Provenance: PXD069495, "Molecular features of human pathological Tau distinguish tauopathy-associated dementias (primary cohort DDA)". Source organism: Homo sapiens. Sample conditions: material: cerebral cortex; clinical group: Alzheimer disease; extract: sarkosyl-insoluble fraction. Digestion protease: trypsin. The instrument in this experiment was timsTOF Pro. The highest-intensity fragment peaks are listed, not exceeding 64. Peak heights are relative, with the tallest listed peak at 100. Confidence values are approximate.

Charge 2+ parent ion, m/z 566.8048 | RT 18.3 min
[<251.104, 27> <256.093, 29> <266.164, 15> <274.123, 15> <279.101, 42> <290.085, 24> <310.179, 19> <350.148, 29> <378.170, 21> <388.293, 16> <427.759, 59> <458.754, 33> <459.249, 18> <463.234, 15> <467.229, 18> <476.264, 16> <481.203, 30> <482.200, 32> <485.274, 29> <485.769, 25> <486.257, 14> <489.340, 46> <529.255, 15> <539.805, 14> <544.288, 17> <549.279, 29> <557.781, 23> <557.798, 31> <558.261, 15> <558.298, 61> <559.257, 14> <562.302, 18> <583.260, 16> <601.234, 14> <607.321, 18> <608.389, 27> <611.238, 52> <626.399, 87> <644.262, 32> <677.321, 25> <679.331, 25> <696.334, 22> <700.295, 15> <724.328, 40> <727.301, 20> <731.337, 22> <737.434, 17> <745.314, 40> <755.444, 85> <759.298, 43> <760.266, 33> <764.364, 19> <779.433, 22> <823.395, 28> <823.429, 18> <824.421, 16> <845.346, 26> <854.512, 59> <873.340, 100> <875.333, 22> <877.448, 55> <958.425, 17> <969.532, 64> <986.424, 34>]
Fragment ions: 388.293 y3, 489.340 y4, 626.399 y5, 755.444 y6, 854.512 y7, 427.759 y7^2+, 969.532 y8, 485.274 y8^2+, 279.101 b2, 378.170 b3, 644.262 b5, 745.314 b6, 608.389 y5-18, 737.434 y6-18, 476.264 y8-18^2+, 727.301 b6-18, 251.104 a2, 557.798 precursor-18^2+, 558.298 precursor-17^2+, 467.229 internal VEHT, 481.203 internal DVEH
Peptide call: YDVEHTIKK - 99%
Monoisotopic mass: 1131.5924 Da; Error: +2.3 ppm; Matched intensity: 43%; Bond coverage: 6 of 8; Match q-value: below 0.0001; Protein: Annexin A6 (ANXA6, P08133); Observed mass: 1131.595 Da